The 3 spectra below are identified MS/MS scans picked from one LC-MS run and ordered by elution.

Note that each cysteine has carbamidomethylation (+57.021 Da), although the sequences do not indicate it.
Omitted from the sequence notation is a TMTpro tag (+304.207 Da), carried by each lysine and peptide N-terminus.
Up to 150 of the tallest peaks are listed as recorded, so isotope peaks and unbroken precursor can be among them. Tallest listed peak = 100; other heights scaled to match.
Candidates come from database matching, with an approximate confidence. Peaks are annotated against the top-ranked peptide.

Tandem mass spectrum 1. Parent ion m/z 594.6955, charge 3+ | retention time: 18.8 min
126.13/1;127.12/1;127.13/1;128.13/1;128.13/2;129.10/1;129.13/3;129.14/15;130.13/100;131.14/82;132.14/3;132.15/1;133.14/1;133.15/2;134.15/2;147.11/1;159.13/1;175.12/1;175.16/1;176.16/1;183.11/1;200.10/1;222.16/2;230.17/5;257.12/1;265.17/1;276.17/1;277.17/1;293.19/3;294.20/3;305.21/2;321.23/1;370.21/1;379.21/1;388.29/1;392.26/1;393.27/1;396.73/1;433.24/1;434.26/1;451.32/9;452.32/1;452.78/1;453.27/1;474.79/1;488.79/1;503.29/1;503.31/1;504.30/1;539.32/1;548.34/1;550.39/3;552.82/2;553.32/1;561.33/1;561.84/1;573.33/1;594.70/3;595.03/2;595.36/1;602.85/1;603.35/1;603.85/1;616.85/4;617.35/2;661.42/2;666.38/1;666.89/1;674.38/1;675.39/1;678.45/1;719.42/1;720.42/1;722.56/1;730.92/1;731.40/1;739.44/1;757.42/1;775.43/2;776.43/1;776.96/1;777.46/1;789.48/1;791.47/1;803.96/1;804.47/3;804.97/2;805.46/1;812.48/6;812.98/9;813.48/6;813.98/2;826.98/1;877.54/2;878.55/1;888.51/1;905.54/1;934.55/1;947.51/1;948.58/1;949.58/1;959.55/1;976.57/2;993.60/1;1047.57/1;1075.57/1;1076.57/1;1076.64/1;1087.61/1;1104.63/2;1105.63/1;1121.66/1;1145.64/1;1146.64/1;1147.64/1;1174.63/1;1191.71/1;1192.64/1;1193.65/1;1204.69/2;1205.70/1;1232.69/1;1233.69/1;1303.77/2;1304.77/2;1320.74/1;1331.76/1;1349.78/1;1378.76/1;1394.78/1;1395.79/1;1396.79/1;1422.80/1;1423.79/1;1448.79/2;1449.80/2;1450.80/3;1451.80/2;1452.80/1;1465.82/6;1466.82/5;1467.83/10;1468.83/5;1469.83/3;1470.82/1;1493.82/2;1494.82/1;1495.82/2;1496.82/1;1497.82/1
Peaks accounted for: y1 +K (451.32); y2 +V (550.39); y3 +Q (678.45); y5 +AQ (877.54); b1 +E (434.26); b4++ +RTT (396.73); b5 +I (905.54); b5++ (453.27); b6 +A (976.57); b6++ (488.79); b7 +Q (1104.63); b7++ (552.82); b8 +Q (1232.69); b8++ (616.85); b9 +V (1331.76); b9++ (666.38); y3-NH3 (661.42); y4-NH3 (789.48); b2-NH3 (573.33); b3-NH3 (674.38); b4-NH3 (775.43); b5-NH3 (888.51); b6-NH3 (959.55); b7-NH3 (1087.61); a6 (948.58); a7 (1076.64); a8 (1204.69); a9 (1303.77); precursor+++ (594.70); whole tag (305.21); tag reporter (126.13); tag reporter (127.12); tag reporter (127.13); tag reporter (128.13); tag reporter (128.13); tag reporter (129.13); tag reporter (129.14); tag reporter (130.13); tag reporter (131.14); tag reporter (132.14); tag reporter (132.15); tag reporter (133.14); tag reporter (133.15); tag reporter (134.15); y1 isotope (452.32); b7++ isotope (553.32); precursor+++ isotope (595.03); precursor+++ 2nd isotope (595.36); b8++ isotope (617.35); b9++ isotope (666.89); b4-NH3 isotope (776.43); y5 isotope (878.55); a6 isotope (949.58); b7 isotope (1105.63); a8 isotope (1205.70); b8 isotope (1233.69); a9 isotope (1304.77)
Proposed peptide: ERTTIAQQVK
Assignment confidence: high, 99%

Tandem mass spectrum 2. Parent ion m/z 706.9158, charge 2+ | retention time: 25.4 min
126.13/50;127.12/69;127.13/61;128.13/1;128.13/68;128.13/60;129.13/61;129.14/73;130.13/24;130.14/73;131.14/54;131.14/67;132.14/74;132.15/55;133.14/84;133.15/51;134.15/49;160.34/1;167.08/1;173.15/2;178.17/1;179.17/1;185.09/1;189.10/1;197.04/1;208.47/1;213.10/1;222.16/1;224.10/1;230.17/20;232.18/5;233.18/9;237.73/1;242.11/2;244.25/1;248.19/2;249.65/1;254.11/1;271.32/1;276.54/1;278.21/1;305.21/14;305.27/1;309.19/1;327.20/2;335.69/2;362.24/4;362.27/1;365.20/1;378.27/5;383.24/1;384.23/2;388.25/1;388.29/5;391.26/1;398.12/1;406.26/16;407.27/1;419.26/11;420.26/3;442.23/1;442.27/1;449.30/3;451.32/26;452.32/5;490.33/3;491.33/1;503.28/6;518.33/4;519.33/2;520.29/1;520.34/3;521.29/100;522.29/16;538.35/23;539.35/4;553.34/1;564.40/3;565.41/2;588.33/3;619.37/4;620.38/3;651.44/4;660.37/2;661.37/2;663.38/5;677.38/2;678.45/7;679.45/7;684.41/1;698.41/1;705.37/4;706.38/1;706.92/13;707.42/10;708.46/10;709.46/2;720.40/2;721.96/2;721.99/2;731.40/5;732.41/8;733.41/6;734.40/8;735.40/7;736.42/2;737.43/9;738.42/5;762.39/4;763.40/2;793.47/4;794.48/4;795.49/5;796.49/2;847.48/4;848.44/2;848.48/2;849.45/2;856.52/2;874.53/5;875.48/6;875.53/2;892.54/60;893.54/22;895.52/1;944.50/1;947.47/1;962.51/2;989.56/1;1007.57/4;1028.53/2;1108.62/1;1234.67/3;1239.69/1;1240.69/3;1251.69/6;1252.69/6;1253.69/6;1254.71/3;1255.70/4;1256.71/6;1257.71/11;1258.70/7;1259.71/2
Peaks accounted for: y1 +K (451.32); y2 +S (538.35); y3 +L (651.44); y5 +SG (795.49); y6 +P (892.54); y7 +D (1007.57); b1 +T (406.26); b2 +D (521.29); b5 +PSG (762.39); b6 +L (875.48); b7 +S (962.51); y2-H2O (520.34); y6-H2O (874.53); y7-H2O (989.56); b2-H2O (503.28); b7-H2O (944.50); a1 (378.27); a5 (734.40); a6 (847.48); precursor++ (706.92); int PS-H2O (167.08); int PS (185.09); int PSG-H2O (224.10); int PSG (242.11); int PSGLS (442.23); whole tag (305.21); tag reporter (126.13); tag reporter (127.12); tag reporter (127.13); tag reporter (128.13); tag reporter (128.13); tag reporter (128.13); tag reporter (129.13); tag reporter (129.14); tag reporter (130.13); tag reporter (130.14); tag reporter (131.14); tag reporter (131.14); tag reporter (132.14); tag reporter (132.15); tag reporter (133.14); tag reporter (133.15); tag reporter (134.15); b1 isotope (407.27); y1 isotope (452.32); b2 isotope (522.29); y2 isotope (539.35); precursor++ isotope (707.42); a5 isotope (735.40); b5 isotope (763.40); y5 isotope (796.49); a6 isotope (848.48); y6 isotope (893.54)
Proposed peptide: TDPSGLSK
Assignment confidence: high, 98%

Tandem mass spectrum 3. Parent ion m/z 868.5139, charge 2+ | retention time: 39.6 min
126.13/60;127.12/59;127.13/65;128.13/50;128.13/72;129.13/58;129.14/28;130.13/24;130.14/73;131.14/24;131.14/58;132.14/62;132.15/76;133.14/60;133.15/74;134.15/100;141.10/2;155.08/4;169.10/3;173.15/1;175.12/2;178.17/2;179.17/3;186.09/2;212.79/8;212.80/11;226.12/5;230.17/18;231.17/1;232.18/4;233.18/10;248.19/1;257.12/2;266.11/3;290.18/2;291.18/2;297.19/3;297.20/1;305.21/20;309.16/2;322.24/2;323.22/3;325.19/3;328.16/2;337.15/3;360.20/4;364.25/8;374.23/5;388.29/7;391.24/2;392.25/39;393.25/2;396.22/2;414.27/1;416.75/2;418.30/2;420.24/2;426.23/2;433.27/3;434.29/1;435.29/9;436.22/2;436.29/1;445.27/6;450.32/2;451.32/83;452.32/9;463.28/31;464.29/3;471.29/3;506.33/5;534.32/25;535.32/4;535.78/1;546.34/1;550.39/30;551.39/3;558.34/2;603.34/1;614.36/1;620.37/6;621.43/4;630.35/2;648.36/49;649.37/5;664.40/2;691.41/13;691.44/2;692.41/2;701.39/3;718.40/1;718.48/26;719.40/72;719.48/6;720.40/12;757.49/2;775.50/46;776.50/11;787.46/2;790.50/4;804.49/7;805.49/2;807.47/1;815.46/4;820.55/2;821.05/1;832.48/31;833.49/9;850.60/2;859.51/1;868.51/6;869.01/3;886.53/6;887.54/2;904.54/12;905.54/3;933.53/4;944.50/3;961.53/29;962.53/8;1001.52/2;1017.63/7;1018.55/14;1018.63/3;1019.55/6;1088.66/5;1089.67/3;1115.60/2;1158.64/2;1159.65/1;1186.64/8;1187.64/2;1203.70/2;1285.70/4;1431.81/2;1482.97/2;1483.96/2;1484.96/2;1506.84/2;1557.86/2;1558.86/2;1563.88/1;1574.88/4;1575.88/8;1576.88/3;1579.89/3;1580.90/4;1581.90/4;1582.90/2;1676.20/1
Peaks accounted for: y1 +K (451.32); y2 +V (550.39); y3 +A (621.43); y4 +P (718.48); y5 +G (775.50); y6 +E (904.54); y7 +L (1017.63); y8 +A (1088.66); b1 +S (392.25); b2 +A (463.28); b3 +A (534.32); b4 +N (648.36); b5 +A (719.40); b6 +L (832.48); b7 +E (961.53); b8 +G (1018.55); b9 +P (1115.60); b10 +A (1186.64); b11 +V (1285.70); y1-NH3 (434.29); y6-H2O (886.53); b2-H2O (445.27); b4-H2O (630.35); b5-H2O (701.39); b6-NH3 (815.46); b7-NH3 (944.50); b8-NH3 (1001.52); a1 (364.25); a2 (435.29); a3 (506.33); a4 (620.37); a5 (691.41); a6 (804.49); a7 (933.53); a10 (1158.64); precursor-H2O++ (859.51); precursor++ (868.51); int PA-CO (141.10); int GP (155.08); int PA (169.10); int AN (186.09); int GPA (226.12); int AAN (257.12); int GPAV (325.19); int AANA (328.16); whole tag (305.21); tag reporter (126.13); tag reporter (127.12); tag reporter (127.13); tag reporter (128.13); tag reporter (128.13); tag reporter (129.13); tag reporter (129.14); tag reporter (130.13); tag reporter (130.14); tag reporter (131.14); tag reporter (131.14); tag reporter (132.14); tag reporter (132.15); tag reporter (133.14); tag reporter (133.15); tag reporter (134.15); b1 isotope (393.25); a2 isotope (436.29); y1 isotope (452.32); b2 isotope (464.29); b3 isotope (535.32); y2 isotope (551.39); b4 isotope (649.37); a5 isotope (692.41); y4 isotope (719.48); b5 isotope (720.40); y5 isotope (776.50); a6 isotope (805.49); b6 isotope (833.49); precursor++ isotope (869.01); y6-H2O isotope (887.54); y6 isotope (905.54); b7 isotope (962.53); y7 isotope (1018.63); b8 isotope (1019.55); y8 isotope (1089.67); a10 isotope (1159.65); b10 isotope (1187.64)
Proposed peptide: SAANALEGPAVK
Assignment confidence: high, 99%

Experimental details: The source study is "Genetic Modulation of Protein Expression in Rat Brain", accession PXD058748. The biological material was derived from Rattus norvegicus. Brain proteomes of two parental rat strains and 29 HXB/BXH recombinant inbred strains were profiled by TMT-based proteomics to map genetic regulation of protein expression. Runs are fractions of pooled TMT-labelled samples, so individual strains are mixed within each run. Sample details: material: whole brain. The protease here was trypsin. Run on Orbitrap Fusion, fragmented with HCD.